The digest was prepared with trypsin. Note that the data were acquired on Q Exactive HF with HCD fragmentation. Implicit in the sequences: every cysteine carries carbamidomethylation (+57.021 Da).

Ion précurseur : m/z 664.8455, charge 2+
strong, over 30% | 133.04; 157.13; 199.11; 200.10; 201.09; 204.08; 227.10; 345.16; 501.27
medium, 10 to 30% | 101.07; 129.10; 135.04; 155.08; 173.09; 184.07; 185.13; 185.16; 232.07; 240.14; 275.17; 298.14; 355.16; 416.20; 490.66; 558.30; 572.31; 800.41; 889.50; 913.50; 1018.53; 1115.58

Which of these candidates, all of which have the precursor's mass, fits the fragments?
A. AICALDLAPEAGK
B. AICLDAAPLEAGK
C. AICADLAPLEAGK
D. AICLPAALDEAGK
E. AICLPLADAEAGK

The answer is A. In terms of matched b and y ions, the counts are 8 for A, 3 for B, 5 for C, 3 for D and 3 for E.

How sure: 0.99
Annotation:
501.27  y5
157.13  a2
133.04  C(cam) immonium
345.16  b3
298.14  internal APE
800.41  y8
275.17  y3
129.10  y1-H2O
185.13  b2
913.50  y9
355.16  internal PEAG
572.31  y6
416.20  b4